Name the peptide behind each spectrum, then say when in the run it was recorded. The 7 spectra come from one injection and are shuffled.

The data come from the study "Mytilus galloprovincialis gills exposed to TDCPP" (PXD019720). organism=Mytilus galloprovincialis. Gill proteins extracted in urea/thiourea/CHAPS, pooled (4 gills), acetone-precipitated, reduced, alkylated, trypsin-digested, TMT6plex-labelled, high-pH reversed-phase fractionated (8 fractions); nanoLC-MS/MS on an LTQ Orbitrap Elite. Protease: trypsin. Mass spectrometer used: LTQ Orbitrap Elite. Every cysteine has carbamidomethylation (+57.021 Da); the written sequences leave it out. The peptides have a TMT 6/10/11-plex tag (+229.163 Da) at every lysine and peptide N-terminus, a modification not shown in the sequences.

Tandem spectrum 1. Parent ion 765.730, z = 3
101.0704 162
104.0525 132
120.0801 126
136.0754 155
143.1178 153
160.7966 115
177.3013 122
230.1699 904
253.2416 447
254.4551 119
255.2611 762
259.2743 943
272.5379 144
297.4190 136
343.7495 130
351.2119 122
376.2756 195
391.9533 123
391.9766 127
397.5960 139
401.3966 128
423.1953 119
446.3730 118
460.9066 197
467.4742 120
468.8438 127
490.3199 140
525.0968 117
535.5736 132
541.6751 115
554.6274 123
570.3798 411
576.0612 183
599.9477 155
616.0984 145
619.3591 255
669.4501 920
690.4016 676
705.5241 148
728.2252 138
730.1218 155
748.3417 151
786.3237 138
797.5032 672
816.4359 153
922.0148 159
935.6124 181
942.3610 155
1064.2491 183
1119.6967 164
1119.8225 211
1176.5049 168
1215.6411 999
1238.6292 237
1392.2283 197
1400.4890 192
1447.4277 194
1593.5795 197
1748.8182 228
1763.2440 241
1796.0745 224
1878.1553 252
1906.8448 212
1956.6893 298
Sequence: LNIVQSESDMMQAENK (0.99)
Labelled peaks:
101.0704 162 Imm-Q
104.0525 132 Imm-M
120.0801 126 n/a
136.0754 155 n/a
143.1178 153 n/a
160.7966 115 n/a
177.3013 122 n/a
230.1699 904 whole tag
253.2416 447 n/a
254.4551 119 n/a
255.2611 762 n/a
259.2743 943 n/a
272.5379 144 n/a
297.4190 136 n/a
343.7495 130 n/a
351.2119 122 n/a
376.2756 195 y1
391.9533 123 n/a
391.9766 127 n/a
397.5960 139 n/a
401.3966 128 n/a
423.1953 119 n/a
446.3730 118 n/a
460.9066 197 n/a
467.4742 120 n/a
468.8438 127 n/a
490.3199 140 y2
525.0968 117 n/a
535.5736 132 n/a
541.6751 115 n/a
554.6274 123 n/a
570.3798 411 b3
576.0612 183 n/a
599.9477 155 n/a
616.0984 145 n/a
619.3591 255 y3
669.4501 920 b4
690.4016 676 y4
705.5241 148 n/a
728.2252 138 n/a
730.1218 155 n/a
748.3417 151 n/a
786.3237 138 n/a
797.5032 672 b5
816.4359 153 n/a
922.0148 159 n/a
935.6124 181 n/a
942.3610 155 n/a
1064.2491 183 n/a
1119.6967 164 n/a
1119.8225 211 n/a
1176.5049 168 n/a
1215.6411 999 b9
1238.6292 237 n/a
1392.2283 197 n/a
1400.4890 192 n/a
1447.4277 194 n/a
1593.5795 197 n/a
1748.8182 228 n/a
1763.2440 241 n/a
1796.0745 224 n/a
1878.1553 252 n/a
1906.8448 212 n/a
1956.6893 298 n/a
Recorded at 149.0 min

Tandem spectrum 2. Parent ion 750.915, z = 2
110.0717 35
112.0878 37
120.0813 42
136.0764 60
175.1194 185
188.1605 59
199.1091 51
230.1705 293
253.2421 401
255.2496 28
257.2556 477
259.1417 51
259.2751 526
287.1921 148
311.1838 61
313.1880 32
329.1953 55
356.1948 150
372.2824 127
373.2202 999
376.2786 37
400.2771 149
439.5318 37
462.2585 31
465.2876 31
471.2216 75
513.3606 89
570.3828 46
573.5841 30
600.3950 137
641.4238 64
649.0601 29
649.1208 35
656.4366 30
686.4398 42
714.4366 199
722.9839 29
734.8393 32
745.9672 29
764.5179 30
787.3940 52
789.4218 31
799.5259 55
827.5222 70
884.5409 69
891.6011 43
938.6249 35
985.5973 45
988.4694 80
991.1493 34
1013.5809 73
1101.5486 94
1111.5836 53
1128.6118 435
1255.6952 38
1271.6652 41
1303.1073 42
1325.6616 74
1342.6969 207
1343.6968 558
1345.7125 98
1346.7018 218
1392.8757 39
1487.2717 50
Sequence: GILSNLGEDPTR (0.99)
Labelled peaks:
110.0717 35 n/a
112.0878 37 Imm-R-NH3
120.0813 42 n/a
136.0764 60 n/a
175.1194 185 y1
188.1605 59 n/a
199.1091 51 int. PT
230.1705 293 whole tag
253.2421 401 n/a
255.2496 28 n/a
257.2556 477 n/a
259.1417 51 y2-NH3
259.2751 526 n/a
287.1921 148 b1
311.1838 61 n/a
313.1880 32 n/a
329.1953 55 n/a
356.1948 150 y3-NH3
372.2824 127 a2
373.2202 999 y3
376.2786 37 n/a
400.2771 149 b2
439.5318 37 n/a
462.2585 31 n/a
465.2876 31 n/a
471.2216 75 y4-NH3
513.3606 89 b3
570.3828 46 n/a
573.5841 30 n/a
600.3950 137 b4
641.4238 64 n/a
649.0601 29 n/a
649.1208 35 n/a
656.4366 30 n/a
686.4398 42 a5
714.4366 199 b5
722.9839 29 n/a
734.8393 32 n/a
745.9672 29 n/a
764.5179 30 n/a
787.3940 52 y7
789.4218 31 n/a
799.5259 55 a6
827.5222 70 b6
884.5409 69 b7
891.6011 43 n/a
938.6249 35 n/a
985.5973 45 n/a
988.4694 80 y9
991.1493 34 n/a
1013.5809 73 b8
1101.5486 94 y10
1111.5836 53 b9-NH3
1128.6118 435 b9
1255.6952 38 n/a
1271.6652 41 n/a
1303.1073 42 n/a
1325.6616 74 n/a
1342.6969 207 n/a
1343.6968 558 n/a
1345.7125 98 n/a
1346.7018 218 n/a
1392.8757 39 n/a
1487.2717 50 n/a
Recorded at 123.3 min

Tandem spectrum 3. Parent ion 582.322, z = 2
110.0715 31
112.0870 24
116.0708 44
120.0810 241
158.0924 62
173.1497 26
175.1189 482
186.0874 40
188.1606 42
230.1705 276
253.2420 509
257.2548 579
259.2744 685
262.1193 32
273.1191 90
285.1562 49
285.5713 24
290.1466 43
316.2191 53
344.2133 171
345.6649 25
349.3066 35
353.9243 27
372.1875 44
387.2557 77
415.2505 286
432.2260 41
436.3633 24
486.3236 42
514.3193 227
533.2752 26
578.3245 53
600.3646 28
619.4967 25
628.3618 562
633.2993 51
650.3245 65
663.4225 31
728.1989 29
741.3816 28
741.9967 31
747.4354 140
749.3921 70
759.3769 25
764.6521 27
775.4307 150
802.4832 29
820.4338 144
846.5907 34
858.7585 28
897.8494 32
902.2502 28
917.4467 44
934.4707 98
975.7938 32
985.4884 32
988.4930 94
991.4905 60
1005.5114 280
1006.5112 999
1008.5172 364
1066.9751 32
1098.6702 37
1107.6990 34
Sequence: NAVNFVDR (0.99)
Labelled peaks:
110.0715 31 n/a
112.0870 24 Imm-R-NH3
116.0708 44 n/a
120.0810 241 Imm-F
158.0924 62 y1-NH3
173.1497 26 n/a
175.1189 482 y1
186.0874 40 n/a
188.1606 42 n/a
230.1705 276 whole tag
253.2420 509 n/a
257.2548 579 n/a
259.2744 685 n/a
262.1193 32 n/a
273.1191 90 y2-NH3
285.1562 49 int. AVN
285.5713 24 n/a
290.1466 43 y2
316.2191 53 a1
344.2133 171 b1
345.6649 25 n/a
349.3066 35 n/a
353.9243 27 n/a
372.1875 44 y3-NH3
387.2557 77 a2
415.2505 286 b2
432.2260 41 int. AVNF
436.3633 24 n/a
486.3236 42 a3
514.3193 227 b3
533.2752 26 n/a
578.3245 53 n/a
600.3646 28 a4
619.4967 25 n/a
628.3618 562 b4
633.2993 51 y5-NH3
650.3245 65 y5
663.4225 31 n/a
728.1989 29 n/a
741.3816 28 n/a
741.9967 31 n/a
747.4354 140 a5
749.3921 70 y6
759.3769 25 n/a
764.6521 27 n/a
775.4307 150 b5
802.4832 29 n/a
820.4338 144 y7
846.5907 34 n/a
858.7585 28 n/a
897.8494 32 n/a
902.2502 28 n/a
917.4467 44 n/a
934.4707 98 n/a
975.7938 32 n/a
985.4884 32 n/a
988.4930 94 n/a
991.4905 60 n/a
1005.5114 280 n/a
1006.5112 999 n/a
1008.5172 364 n/a
1066.9751 32 n/a
1098.6702 37 n/a
1107.6990 34 n/a
Recorded at 81.4 min

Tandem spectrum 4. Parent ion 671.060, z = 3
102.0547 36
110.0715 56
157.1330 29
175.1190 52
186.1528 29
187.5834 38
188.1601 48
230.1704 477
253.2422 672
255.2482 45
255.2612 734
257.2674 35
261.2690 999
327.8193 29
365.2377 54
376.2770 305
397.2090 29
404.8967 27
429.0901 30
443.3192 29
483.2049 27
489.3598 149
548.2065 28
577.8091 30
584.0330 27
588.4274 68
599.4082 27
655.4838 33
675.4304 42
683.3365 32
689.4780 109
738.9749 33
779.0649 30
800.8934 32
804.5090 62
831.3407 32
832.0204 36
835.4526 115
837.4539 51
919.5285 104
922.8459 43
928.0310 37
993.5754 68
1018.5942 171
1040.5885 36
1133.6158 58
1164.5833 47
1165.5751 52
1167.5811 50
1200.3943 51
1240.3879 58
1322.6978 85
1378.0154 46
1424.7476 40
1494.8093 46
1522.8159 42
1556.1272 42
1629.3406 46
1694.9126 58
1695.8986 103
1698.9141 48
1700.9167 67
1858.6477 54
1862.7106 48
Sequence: YKQDVDDTVLK (0.99)
Labelled peaks:
102.0547 36 n/a
110.0715 56 n/a
157.1330 29 n/a
175.1190 52 n/a
186.1528 29 n/a
187.5834 38 n/a
188.1601 48 n/a
230.1704 477 whole tag
253.2422 672 n/a
255.2482 45 n/a
255.2612 734 n/a
257.2674 35 n/a
261.2690 999 n/a
327.8193 29 n/a
365.2377 54 a1
376.2770 305 y1
397.2090 29 n/a
404.8967 27 n/a
429.0901 30 n/a
443.3192 29 n/a
483.2049 27 n/a
489.3598 149 y2
548.2065 28 n/a
577.8091 30 n/a
584.0330 27 n/a
588.4274 68 y3
599.4082 27 n/a
655.4838 33 n/a
675.4304 42 n/a
683.3365 32 n/a
689.4780 109 y4
738.9749 33 n/a
779.0649 30 n/a
800.8934 32 n/a
804.5090 62 y5
831.3407 32 n/a
832.0204 36 n/a
835.4526 115 n/a
837.4539 51 n/a
919.5285 104 y6
922.8459 43 n/a
928.0310 37 n/a
993.5754 68 b4
1018.5942 171 y7
1040.5885 36 n/a
1133.6158 58 y8
1164.5833 47 n/a
1165.5751 52 n/a
1167.5811 50 n/a
1200.3943 51 n/a
1240.3879 58 n/a
1322.6978 85 b7
1378.0154 46 n/a
1424.7476 40 n/a
1494.8093 46 a9
1522.8159 42 b9
1556.1272 42 n/a
1629.3406 46 n/a
1694.9126 58 n/a
1695.8986 103 n/a
1698.9141 48 n/a
1700.9167 67 n/a
1858.6477 54 n/a
1862.7106 48 n/a
Recorded at 105.2 min

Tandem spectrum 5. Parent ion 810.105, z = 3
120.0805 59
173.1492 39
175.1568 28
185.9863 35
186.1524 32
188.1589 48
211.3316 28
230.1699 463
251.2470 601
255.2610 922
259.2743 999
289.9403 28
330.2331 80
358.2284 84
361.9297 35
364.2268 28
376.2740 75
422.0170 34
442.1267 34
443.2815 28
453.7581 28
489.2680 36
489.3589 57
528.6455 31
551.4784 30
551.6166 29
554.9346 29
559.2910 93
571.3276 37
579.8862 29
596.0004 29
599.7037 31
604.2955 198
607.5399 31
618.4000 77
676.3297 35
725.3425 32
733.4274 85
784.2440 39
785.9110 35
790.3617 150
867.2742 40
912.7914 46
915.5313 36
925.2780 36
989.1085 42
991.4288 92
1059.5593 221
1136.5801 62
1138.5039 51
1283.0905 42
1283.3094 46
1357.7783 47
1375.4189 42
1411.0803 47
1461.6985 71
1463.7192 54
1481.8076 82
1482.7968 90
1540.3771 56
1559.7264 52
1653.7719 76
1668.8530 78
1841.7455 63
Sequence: QMDADGSGFLSKDEIK (0.99)
Labelled peaks:
120.0805 59 Imm-F
173.1492 39 n/a
175.1568 28 n/a
185.9863 35 n/a
186.1524 32 n/a
188.1589 48 n/a
211.3316 28 n/a
230.1699 463 whole tag
251.2470 601 n/a
255.2610 922 n/a
259.2743 999 n/a
289.9403 28 n/a
330.2331 80 a1
358.2284 84 b1
361.9297 35 n/a
364.2268 28 n/a
376.2740 75 y1
422.0170 34 n/a
442.1267 34 n/a
443.2815 28 n/a
453.7581 28 n/a
489.2680 36 b2
489.3589 57 y2
528.6455 31 n/a
551.4784 30 n/a
551.6166 29 n/a
554.9346 29 n/a
559.2910 93 n/a
571.3276 37 n/a
579.8862 29 n/a
596.0004 29 n/a
599.7037 31 n/a
604.2955 198 b3
607.5399 31 n/a
618.4000 77 y3
676.3297 35 n/a
725.3425 32 n/a
733.4274 85 y4
784.2440 39 n/a
785.9110 35 n/a
790.3617 150 b5
867.2742 40 n/a
912.7914 46 n/a
915.5313 36 n/a
925.2780 36 n/a
989.1085 42 n/a
991.4288 92 b8
1059.5593 221 n/a
1136.5801 62 n/a
1138.5039 51 b9
1283.0905 42 n/a
1283.3094 46 n/a
1357.7783 47 n/a
1375.4189 42 n/a
1411.0803 47 n/a
1461.6985 71 n/a
1463.7192 54 n/a
1481.8076 82 n/a
1482.7968 90 n/a
1540.3771 56 n/a
1559.7264 52 n/a
1653.7719 76 n/a
1668.8530 78 n/a
1841.7455 63 n/a
Recorded at 129.8 min

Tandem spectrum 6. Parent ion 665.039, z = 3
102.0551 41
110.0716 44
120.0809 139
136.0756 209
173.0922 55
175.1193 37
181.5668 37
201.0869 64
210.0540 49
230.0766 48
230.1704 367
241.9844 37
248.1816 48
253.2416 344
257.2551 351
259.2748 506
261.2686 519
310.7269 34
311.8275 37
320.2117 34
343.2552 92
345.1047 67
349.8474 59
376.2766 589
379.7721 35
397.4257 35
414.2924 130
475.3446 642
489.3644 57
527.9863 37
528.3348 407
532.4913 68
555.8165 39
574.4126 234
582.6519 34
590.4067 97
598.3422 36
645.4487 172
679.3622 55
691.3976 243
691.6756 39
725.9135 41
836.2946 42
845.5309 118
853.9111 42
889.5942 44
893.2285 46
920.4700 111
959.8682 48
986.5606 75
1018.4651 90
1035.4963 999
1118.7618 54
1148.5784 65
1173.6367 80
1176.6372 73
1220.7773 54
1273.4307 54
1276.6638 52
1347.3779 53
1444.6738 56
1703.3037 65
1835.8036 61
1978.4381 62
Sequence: LANYNDDLAEAVVK (0.99)
Labelled peaks:
102.0551 41 Imm-E
110.0716 44 n/a
120.0809 139 n/a
136.0756 209 Imm-Y
173.0922 55 int. AE-CO
175.1193 37 n/a
181.5668 37 n/a
201.0869 64 int. AE
210.0540 49 n/a
230.0766 48 int. ND
230.1704 367 whole tag
241.9844 37 n/a
248.1816 48 n/a
253.2416 344 n/a
257.2551 351 n/a
259.2748 506 n/a
261.2686 519 n/a
310.7269 34 n/a
311.8275 37 n/a
320.2117 34 n/a
343.2552 92 b1
345.1047 67 int. NDD
349.8474 59 n/a
376.2766 589 y1
379.7721 35 n/a
397.4257 35 n/a
414.2924 130 b2
475.3446 642 y2
489.3644 57 n/a
527.9863 37 n/a
528.3348 407 b3
532.4913 68 n/a
555.8165 39 n/a
574.4126 234 y3
582.6519 34 n/a
590.4067 97 n/a
598.3422 36 n/a
645.4487 172 y4
679.3622 55 n/a
691.3976 243 b4
691.6756 39 n/a
725.9135 41 n/a
836.2946 42 n/a
845.5309 118 y6
853.9111 42 n/a
889.5942 44 n/a
893.2285 46 n/a
920.4700 111 b6
959.8682 48 n/a
986.5606 75 n/a
1018.4651 90 b7-NH3
1035.4963 999 b7
1118.7618 54 n/a
1148.5784 65 b8
1173.6367 80 n/a
1176.6372 73 n/a
1220.7773 54 n/a
1273.4307 54 n/a
1276.6638 52 n/a
1347.3779 53 n/a
1444.6738 56 n/a
1703.3037 65 n/a
1835.8036 61 n/a
1978.4381 62 n/a
Recorded at 151.4 min

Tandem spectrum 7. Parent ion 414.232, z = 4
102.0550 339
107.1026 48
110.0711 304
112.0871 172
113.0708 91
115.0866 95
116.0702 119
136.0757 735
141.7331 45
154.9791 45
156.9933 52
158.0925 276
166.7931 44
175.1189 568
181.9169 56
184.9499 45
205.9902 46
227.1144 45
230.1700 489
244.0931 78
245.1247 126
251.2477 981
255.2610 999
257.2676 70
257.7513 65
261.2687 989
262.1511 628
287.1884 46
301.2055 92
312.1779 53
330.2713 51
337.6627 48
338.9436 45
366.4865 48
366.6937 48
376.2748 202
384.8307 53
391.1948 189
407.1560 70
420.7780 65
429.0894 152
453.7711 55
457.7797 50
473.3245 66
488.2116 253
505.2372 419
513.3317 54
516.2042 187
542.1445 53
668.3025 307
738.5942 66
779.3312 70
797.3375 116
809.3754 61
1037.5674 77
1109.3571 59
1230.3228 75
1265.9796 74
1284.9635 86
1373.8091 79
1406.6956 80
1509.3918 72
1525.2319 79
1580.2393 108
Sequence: RKNEYNESR (0.99)
Labelled peaks:
102.0550 339 Imm-E
107.1026 48 n/a
110.0711 304 n/a
112.0871 172 Imm-R-NH3
113.0708 91 n/a
115.0866 95 n/a
116.0702 119 n/a
136.0757 735 Imm-Y
141.7331 45 n/a
154.9791 45 n/a
156.9933 52 n/a
158.0925 276 y1-NH3
166.7931 44 n/a
175.1189 568 y1
181.9169 56 n/a
184.9499 45 n/a
205.9902 46 n/a
227.1144 45 n/a
230.1700 489 whole tag
244.0931 78 n/a
245.1247 126 y2-NH3
251.2477 981 n/a
255.2610 999 n/a
257.2676 70 n/a
257.7513 65 n/a
261.2687 989 n/a
262.1511 628 y2
287.1884 46 n/a
301.2055 92 n/a
312.1779 53 n/a
330.2713 51 n/a
337.6627 48 n/a
338.9436 45 n/a
366.4865 48 n/a
366.6937 48 n/a
376.2748 202 n/a
384.8307 53 n/a
391.1948 189 y3
407.1560 70 int. NEY
420.7780 65 b3-NH3²⁺
429.0894 152 n/a
453.7711 55 n/a
457.7797 50 n/a
473.3245 66 n/a
488.2116 253 y4-NH3
505.2372 419 y4
513.3317 54 n/a
516.2042 187 n/a
542.1445 53 n/a
668.3025 307 y5
738.5942 66 n/a
779.3312 70 y6-H2O
797.3375 116 y6
809.3754 61 n/a
1037.5674 77 n/a
1109.3571 59 n/a
1230.3228 75 n/a
1265.9796 74 n/a
1284.9635 86 n/a
1373.8091 79 n/a
1406.6956 80 n/a
1509.3918 72 n/a
1525.2319 79 n/a
1580.2393 108 n/a
Recorded at 19.5 min